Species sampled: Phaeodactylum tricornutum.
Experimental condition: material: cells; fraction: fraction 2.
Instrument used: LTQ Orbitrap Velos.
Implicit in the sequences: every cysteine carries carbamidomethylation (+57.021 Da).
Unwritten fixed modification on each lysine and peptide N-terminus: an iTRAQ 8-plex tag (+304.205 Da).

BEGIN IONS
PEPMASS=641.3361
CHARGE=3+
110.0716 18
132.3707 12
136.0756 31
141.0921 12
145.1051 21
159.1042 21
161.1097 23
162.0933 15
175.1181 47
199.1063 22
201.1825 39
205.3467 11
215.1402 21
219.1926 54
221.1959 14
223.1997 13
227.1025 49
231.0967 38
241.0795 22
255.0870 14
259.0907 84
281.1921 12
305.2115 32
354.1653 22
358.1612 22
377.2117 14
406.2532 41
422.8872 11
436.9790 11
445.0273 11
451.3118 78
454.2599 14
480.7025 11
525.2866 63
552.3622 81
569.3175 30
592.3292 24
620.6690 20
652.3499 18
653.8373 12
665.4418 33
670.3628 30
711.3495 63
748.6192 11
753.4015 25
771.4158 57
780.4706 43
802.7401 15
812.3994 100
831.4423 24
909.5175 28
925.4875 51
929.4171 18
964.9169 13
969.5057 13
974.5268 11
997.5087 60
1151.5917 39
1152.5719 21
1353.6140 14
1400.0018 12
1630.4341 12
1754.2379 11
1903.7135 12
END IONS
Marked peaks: y8+ 812.3994; y7+ 711.3495; y5+ 525.2866; b6+ 997.5087; b4+ 771.4158; y9+ 925.4875; y1+ 175.1181; b1+ 406.2532; y11+ 1151.5917; intact tag 305.2115; Y immonium 136.0756; b3+ 670.3628; b2+ 569.3175; b4-H2O+ 753.4015; b3-H2O+ 652.3499; H immonium 110.0716; y4+ 454.2599; a6+ 969.5057
First choice: TYTTPELTADAAAHR
Chance of being right: 99%
Chemical formula: C76[13C]7H132N23[15N]O28
Calculated monoisotopic mass: 1920.9848 Da
Matched intensity: 40%
Observed mass: 1920.986 Da
Residues the ladder does not order: P5-E6, A9-D10, A12-H14